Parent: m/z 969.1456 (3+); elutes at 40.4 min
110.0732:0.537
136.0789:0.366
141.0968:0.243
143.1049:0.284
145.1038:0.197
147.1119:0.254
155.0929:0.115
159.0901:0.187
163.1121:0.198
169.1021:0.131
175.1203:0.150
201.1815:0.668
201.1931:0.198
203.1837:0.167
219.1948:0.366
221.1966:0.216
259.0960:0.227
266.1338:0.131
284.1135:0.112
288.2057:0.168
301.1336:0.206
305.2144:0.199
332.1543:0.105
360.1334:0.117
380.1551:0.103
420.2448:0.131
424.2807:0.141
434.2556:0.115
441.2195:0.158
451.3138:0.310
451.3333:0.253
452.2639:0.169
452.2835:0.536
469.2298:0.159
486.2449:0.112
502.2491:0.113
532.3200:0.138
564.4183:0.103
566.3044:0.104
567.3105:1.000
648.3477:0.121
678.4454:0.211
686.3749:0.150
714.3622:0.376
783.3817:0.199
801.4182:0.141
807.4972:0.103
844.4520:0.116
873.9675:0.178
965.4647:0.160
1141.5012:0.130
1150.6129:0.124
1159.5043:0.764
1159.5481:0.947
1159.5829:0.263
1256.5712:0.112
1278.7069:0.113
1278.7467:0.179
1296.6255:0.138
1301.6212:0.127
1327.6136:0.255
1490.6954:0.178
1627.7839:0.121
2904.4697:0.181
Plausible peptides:
#1 (itraq8)-FDFSWGDPAYHQETLENLK(itraq8)	99%
Mods: an iTRAQ 8-plex tag on the N-terminus and an iTRAQ 8-plex tag on K19 | Chemical formula: C120[13C]14H193N31[15N]2O39 | Calculated mass: 2904.4544 Da | Precursor error: -13.6 ppm | Backbone bonds with an ion: 12 of 18 | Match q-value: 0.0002 | Source protein: Pyruvate kinase (Ahy_A02g005572, A0A445E7K7) | Species: Arachis hypogaea | Order not fixed by the main ion series: W5-D7, Q12-L15, N17-L18
Peak identities: 110.07 immonium H, 159.09 immonium W, 305.21 intact tag, 424.28 a(1), 451.31 y(1), 452.28 b(1), 567.31 b(2), 678.45 y(3), 686.37 a(3), 714.36 b(3), 801.42 b(4), 807.50 y(4), 873.97 y(12)^2+, 1159.55 b(7), 1256.57 b(8), 1278.71 y(8), 1327.61 b(9), 1490.70 b(10)

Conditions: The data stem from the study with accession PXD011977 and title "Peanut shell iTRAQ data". The sample under study is from Arachis hypogaea. Sample conditions: run type: fraction series; material: shell; extract: high-pH reversed-phase peptide fraction; itraq channels: mixed treatment conditions. The peptides result from digestion with trypsin. Instrument: TripleTOF 5600.